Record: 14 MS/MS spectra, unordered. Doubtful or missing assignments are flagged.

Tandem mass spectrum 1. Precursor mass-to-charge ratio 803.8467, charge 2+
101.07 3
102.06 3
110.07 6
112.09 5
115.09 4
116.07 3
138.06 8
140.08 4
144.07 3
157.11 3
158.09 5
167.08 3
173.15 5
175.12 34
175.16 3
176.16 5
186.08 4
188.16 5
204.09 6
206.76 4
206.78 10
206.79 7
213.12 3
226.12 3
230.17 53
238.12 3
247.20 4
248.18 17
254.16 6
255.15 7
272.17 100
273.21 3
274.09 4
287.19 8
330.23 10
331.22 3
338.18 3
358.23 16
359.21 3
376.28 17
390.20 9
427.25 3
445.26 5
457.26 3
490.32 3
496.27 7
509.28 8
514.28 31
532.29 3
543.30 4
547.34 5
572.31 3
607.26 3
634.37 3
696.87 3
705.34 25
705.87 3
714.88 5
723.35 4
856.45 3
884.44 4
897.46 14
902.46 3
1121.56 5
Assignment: [TMT6plex]-GASS[Phospho]PYGAPGT[Phospho]PR - 98%
Residues the ladder does not order: S4-A8, P9-T11
Ion assignments: 272.17: y2, 230.17: intact tag, 175.12: y1, 514.28: b4-98, 358.23: b2, 897.46: y9-98, 330.23: a2, 287.19: b1, 509.28: y5-98, 255.15: y2-17, 254.16: y2-18, 445.26: b3, 158.09: y1-17, 112.09: imm. R-17, 427.25: b3-18, 157.11: y1-18, 902.46: b8-98, 226.12: internal GAP, 607.26: y5

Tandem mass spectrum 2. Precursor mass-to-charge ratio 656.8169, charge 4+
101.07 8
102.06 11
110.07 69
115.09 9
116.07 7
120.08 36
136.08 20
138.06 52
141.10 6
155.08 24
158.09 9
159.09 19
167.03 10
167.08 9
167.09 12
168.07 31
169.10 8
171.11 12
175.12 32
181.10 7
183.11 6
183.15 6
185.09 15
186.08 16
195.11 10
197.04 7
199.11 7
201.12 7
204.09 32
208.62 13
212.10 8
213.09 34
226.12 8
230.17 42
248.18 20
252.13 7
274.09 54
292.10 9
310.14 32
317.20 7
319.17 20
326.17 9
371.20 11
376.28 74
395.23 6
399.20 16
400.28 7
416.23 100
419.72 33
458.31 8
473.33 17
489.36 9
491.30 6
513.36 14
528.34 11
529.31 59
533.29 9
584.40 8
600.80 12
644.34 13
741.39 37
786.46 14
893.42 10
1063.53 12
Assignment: no reliable match

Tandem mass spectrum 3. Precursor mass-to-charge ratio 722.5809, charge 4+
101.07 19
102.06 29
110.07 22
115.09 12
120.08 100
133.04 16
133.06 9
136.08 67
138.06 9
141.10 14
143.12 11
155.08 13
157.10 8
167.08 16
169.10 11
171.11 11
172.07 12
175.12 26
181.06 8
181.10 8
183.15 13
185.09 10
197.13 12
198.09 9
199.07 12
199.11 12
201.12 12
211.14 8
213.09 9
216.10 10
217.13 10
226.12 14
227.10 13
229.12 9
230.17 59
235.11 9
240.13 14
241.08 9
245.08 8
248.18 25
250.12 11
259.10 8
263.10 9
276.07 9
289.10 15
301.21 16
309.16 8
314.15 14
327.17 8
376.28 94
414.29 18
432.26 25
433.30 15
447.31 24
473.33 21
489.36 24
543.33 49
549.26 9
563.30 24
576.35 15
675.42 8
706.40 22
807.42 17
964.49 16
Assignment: none found

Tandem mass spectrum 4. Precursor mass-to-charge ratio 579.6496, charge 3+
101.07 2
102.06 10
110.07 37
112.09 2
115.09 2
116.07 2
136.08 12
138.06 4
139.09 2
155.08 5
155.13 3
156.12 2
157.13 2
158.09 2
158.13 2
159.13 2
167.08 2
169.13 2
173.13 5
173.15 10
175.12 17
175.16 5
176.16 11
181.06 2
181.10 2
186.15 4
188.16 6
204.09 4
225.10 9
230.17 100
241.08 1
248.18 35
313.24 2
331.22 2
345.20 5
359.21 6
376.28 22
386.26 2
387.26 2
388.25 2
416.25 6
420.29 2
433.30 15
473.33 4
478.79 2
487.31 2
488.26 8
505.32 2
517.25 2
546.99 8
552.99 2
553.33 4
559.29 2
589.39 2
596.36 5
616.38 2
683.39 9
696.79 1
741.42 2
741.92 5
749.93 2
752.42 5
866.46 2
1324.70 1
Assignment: [TMT6plex]-WK[TMT6plex]NS[Phospho]SYGK[TMT6plex] - 98%
Residues the ladder does not order: N3-S4
Ion assignments: 230.17: intact tag, 376.28: y1, 433.30: y2, 136.08: imm. Y, 683.39: y4, 546.99: prec-98^3, 416.25: b1, 596.36: y3, 752.42: y5-98, 388.25: a1, 387.26: b2^2, 866.46: y6-98, 478.79: b4-98^2

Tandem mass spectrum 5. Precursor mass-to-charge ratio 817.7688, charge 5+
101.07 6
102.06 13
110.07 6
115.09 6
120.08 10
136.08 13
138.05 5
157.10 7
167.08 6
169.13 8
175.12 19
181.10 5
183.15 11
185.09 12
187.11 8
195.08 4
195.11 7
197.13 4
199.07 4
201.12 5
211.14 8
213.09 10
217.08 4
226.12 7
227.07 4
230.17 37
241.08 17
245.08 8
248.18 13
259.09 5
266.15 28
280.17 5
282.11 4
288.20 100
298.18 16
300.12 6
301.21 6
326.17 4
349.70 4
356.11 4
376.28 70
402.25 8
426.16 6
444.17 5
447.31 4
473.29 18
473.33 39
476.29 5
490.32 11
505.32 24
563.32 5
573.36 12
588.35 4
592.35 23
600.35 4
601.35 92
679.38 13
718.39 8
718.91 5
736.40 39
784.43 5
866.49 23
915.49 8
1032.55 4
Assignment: none found

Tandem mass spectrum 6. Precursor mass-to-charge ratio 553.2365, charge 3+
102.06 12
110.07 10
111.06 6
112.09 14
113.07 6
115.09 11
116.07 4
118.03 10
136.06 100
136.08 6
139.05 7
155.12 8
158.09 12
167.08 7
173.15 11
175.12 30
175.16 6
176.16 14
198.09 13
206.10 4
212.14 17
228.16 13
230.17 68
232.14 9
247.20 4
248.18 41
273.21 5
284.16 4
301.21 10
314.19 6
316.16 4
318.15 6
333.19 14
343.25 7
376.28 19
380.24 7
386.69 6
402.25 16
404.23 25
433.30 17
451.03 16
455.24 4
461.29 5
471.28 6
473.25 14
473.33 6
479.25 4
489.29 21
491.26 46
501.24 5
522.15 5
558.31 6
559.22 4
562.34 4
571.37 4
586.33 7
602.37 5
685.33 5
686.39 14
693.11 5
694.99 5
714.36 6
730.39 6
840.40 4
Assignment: [TMT6plex]-ATSSSS[Phospho]GS[Phospho]LSATGR - 20%; [TMT6plex]-ATSSS[Phospho]SGS[Phospho]LSATGR - 15%; [TMT6plex]-ATSS[Phospho]SSGS[Phospho]LSATGR - 15%; [TMT6plex]-ATSSSS[Phospho]GSLS[Phospho]ATGR - 10%
Ion assignments for the leading candidate: 230.17: intact tag, 491.26: y5, 175.12: y1, 404.23: y4, 489.29: b3, 402.25: b2, 333.19: y3, 473.25: y5-18, 112.09: imm. R-17, 158.09: y1-17, 301.21: b1, 232.14: y2, 586.33: y6-18, 471.28: b3-18, 558.31: b4-18, 730.39: y8-98, 461.29: a3, 273.21: a1, 316.16: y3-17

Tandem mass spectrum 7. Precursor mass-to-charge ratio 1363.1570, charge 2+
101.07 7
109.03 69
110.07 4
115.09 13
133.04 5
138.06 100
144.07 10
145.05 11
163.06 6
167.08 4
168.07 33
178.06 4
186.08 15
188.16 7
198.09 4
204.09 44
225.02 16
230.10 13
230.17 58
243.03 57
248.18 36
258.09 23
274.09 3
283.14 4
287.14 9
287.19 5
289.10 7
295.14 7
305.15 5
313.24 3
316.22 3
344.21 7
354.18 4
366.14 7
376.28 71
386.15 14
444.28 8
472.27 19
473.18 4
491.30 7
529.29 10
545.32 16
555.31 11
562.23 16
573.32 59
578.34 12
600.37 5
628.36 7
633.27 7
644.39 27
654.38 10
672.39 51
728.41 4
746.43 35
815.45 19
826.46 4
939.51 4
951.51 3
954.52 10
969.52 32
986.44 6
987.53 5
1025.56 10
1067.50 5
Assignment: no reliable match

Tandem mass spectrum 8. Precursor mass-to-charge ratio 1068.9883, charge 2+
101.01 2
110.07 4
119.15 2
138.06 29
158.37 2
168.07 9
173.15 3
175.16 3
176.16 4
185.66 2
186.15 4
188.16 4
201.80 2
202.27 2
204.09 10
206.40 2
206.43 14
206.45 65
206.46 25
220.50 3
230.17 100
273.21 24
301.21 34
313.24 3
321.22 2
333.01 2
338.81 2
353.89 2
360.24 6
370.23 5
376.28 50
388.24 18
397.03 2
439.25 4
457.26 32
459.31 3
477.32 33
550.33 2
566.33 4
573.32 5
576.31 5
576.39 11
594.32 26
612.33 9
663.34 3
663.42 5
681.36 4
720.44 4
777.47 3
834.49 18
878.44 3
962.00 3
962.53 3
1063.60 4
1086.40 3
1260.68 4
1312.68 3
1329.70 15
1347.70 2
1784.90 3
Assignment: [TMT6plex]-ASS[Phospho]HSS[Phospho]QTQGGGSVTK[TMT6plex] - 45%; [TMT6plex]-ASSHS[Phospho]S[Phospho]QTQGGGSVTK[TMT6plex] - 40%; [TMT6plex]-AS[Phospho]SHSS[Phospho]QTQGGGSVTK[TMT6plex] - 10%
Ion assignments for the leading candidate: 230.17: intact tag, 376.28: y1, 301.21: b1, 477.32: y2, 457.26: b3-98, 594.32: b4-98, 273.21: a1, 388.24: b2, 834.49: y7, 576.39: y3, 360.24: a2, 370.23: b2-18, 663.42: y4, 1260.68: y11-98, 720.44: y5, 110.07: imm. H, 1063.60: y9, 681.36: b5-98, 777.47: y6, 459.31: y2-18, 1347.70: y12-98

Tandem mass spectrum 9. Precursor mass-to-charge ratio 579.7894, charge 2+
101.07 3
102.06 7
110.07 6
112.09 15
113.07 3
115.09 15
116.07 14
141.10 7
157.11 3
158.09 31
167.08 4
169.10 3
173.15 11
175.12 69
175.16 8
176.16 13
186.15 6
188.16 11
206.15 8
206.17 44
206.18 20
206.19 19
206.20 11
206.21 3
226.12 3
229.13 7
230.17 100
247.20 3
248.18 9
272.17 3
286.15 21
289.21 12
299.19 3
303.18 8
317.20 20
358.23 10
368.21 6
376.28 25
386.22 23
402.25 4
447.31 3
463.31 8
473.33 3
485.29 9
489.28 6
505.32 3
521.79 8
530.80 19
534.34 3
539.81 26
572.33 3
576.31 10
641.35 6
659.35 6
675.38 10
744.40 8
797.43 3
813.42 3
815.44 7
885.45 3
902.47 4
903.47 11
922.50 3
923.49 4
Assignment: [TMT6plex]-SS[Phospho]VSSVGAR - 95%
Residues the ladder does not order: G7-A8
Ion assignments: 230.17: intact tag, 175.12: y1, 158.09: y1-17, 386.22: b2-98, 286.15: y3-17, 317.20: b1, 530.80: prec-98^2, 112.09: imm. R-17, 289.21: a1, 675.38: y7, 576.31: y6, 485.29: b3-98, 303.18: y3, 744.40: y8-98, 229.13: y2-17, 815.44: b7-98, 489.28: y5, 659.35: b5-98, 402.25: y4, 157.11: y1-18, 572.33: b4-98

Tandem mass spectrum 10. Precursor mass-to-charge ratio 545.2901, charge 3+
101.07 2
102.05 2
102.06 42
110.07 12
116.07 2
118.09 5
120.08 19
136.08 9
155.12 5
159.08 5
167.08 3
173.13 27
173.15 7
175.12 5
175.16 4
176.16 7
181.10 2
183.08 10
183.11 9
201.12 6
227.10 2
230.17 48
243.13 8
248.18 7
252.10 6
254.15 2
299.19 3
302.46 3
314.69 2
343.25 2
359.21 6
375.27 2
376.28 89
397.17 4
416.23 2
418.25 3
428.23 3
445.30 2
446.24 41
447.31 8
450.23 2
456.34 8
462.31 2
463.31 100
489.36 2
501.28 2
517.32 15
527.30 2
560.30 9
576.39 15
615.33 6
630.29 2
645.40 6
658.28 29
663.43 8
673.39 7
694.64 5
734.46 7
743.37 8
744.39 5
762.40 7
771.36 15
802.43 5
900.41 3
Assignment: [TMT6plex]-S[Phospho]FNLEASLSK[TMT6plex] - 99%
Residues the ladder does not order: F2-N3
Ion assignments: 463.31: y2, 376.28: y1, 230.17: intact tag, 102.06: imm. E, 658.28: b3, 173.13: internal SL-28, 120.08: imm. F, 771.36: b4, 576.39: y3, 560.30: b3-98, 183.11: internal SL-18, 663.43: y4, 243.13: internal LE, 743.37: a4, 734.46: y5, 673.39: b4-98, 201.12: internal SL, 159.08: internal AS, 802.43: b5-98, 397.17: b1, 900.41: b5, 445.30: y2-18, 630.29: a3

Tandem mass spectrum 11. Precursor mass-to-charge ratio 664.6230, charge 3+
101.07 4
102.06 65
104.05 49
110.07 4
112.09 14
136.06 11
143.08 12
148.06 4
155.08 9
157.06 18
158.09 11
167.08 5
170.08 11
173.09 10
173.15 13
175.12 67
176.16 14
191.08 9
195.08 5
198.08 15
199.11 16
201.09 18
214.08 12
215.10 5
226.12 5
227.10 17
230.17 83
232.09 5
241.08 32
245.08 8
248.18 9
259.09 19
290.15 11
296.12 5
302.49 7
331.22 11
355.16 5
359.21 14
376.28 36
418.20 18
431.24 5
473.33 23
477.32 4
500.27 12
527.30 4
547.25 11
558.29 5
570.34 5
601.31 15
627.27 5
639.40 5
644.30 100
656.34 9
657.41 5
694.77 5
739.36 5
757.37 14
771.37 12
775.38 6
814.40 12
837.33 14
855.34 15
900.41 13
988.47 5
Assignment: [TMT6plex]-SNS[Phospho]TSSMSSGLPEQDR - 70%; [TMT6plex]-SNST[Phospho]SSMSSGLPEQDR - 10%; [TMT6plex]-SNSTS[Phospho]SMSSGLPEQDR - 10%; [TMT6plex]-SNSTSS[Phospho]MSSGLPEQDR - 5%
Ion assignments for the leading candidate: 644.30: y5, 230.17: intact tag, 175.12: y1, 102.06: imm. E, 104.05: imm. M, 418.20: y3, 601.31: b4-98, 855.34: b6-18, 112.09: imm. R-17, 214.08: internal SSG-18, 500.27: b3-98, 814.40: y7, 290.15: y2, 158.09: y1-17, 547.25: y4, 775.38: b6-98, 988.47: y9, 431.24: b2, 355.16: internal PEQ, 627.27: y5-17, 232.09: internal SSG, 101.07: imm. Q

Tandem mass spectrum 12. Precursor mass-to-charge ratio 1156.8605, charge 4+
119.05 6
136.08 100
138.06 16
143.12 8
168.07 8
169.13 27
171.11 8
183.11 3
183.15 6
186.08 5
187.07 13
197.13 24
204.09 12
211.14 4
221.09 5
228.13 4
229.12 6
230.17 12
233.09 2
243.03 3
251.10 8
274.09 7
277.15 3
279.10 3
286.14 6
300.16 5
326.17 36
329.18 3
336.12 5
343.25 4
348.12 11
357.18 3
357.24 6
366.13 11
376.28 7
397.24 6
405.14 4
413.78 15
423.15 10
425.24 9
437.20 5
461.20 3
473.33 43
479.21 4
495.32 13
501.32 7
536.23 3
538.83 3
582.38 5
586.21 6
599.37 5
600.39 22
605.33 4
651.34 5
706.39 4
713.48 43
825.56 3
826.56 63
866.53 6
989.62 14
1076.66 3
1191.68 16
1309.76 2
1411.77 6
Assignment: no peptide assigned

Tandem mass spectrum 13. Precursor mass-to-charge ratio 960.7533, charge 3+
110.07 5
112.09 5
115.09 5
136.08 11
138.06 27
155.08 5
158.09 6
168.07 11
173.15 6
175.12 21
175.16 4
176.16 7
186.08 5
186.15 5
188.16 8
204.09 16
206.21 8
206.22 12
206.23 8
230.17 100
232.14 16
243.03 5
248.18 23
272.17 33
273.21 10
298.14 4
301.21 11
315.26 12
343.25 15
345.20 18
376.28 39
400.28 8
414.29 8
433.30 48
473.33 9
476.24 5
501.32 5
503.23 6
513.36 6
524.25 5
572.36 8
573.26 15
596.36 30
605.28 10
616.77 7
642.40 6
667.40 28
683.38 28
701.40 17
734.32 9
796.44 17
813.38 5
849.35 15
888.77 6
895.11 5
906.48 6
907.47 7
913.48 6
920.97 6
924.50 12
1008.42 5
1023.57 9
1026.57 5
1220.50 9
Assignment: unassigned

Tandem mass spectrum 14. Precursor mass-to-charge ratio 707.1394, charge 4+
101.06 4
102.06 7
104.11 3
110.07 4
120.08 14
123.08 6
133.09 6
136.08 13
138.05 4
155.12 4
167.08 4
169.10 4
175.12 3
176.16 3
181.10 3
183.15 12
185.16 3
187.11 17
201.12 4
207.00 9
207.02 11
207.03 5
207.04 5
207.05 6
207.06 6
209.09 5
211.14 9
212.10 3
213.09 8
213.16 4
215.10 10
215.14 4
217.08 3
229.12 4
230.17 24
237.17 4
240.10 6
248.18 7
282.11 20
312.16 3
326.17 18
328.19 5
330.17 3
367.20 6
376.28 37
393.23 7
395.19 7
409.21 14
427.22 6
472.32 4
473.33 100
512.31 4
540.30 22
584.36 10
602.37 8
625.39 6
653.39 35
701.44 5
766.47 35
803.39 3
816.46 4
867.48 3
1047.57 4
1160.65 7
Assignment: [TMT6plex]-YFILPDS[Phospho]LPLDTLLVDVEPK[TMT6plex] - 85%; [TMT6plex]-YFILPDSLPLDT[Phospho]LLVDVEPK[TMT6plex] - 10%
Residues the ladder does not order: P5-V15
Ion assignments for the leading candidate: 473.33: y2, 376.28: y1, 653.39: b3, 766.47: b4, 230.17: intact tag, 540.30: b2, 326.17: internal LPD, 187.11: internal VD-28, 120.08: imm. F, 136.08: imm. Y, 183.15: internal LP-28, 215.10: internal VD, 584.36: y3-18, 211.14: internal LP, 602.37: y3, 213.09: internal PD, 102.06: imm. E, 393.23: b1, 1160.65: b8-98, 625.39: a3, 427.22: internal PLDT, 701.44: y4, 328.19: internal LVD, 816.46: y5, 215.14: internal TL, 1047.57: b7-98, 213.16: internal LV, 201.12: internal LD-28, 237.17: y2^2, 512.31: a2, 229.12: internal LD, 312.16: internal LDT-18, 330.17: internal LDT, 185.16: internal LV-28, 217.08: internal DT

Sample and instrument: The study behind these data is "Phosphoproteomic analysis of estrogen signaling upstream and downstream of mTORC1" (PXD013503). Species of origin: Homo sapiens. Measurements were performed with Q Exactive as the instrument.